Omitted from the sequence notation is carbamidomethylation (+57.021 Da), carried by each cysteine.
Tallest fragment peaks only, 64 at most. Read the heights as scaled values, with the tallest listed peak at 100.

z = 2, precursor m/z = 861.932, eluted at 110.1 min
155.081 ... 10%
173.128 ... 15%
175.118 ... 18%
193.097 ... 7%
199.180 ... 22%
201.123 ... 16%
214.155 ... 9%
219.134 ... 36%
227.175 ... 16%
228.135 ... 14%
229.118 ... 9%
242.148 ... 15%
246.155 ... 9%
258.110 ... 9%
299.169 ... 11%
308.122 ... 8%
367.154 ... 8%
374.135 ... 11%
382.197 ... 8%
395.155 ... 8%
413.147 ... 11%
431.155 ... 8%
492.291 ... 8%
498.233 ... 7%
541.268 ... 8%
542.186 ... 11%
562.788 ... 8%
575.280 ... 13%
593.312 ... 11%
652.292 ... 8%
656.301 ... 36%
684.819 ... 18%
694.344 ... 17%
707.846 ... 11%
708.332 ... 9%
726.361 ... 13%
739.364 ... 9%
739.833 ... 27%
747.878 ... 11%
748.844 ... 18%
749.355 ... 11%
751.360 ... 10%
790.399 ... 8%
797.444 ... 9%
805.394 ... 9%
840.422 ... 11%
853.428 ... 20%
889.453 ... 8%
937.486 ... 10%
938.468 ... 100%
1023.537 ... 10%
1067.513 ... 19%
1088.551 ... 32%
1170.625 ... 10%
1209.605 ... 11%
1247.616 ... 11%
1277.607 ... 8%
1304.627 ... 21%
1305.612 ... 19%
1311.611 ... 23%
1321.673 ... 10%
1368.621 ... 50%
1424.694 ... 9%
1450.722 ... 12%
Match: ILQGPM[Oxidation]EPFSDFVAR, leaning; else IIQGPM[Oxidation]EPFSDFVAR, doubtful
The I/L forms fit the peaks equally well.
Peaks accounted for under the best match:
y8: 938.468
y12: 1368.621
y11 2+: 656.301
y13-H2O 2+: 739.833
y11: 1311.611
a2: 199.180
y12-CH4SO: 1304.627
y9: 1067.513
y13 2+: 748.844
y12 2+: 684.819
y1: 175.118
y6: 694.344
b2: 227.175
internal LQ: 242.148
internal PM[Oxidation]E: 374.135
internal LQG: 299.169
internal GP: 155.081
internal LQ-CO: 214.155
y2: 246.155
y14 2+: 805.394
y4: 492.291
internal GPM[Oxidation]E: 431.155

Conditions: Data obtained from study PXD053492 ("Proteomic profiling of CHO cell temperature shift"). Taxonomy: Cricetulus griseus. Sample details: strain: CHO-K1 (monoclonal antibody producing); material: cells; medium: SFM-II; treatment: temperature shift to 31 °C. The proteins were cleaved with trypsin. Peptides were fragmented with HCD and the spectra were recorded on Orbitrap Eclipse.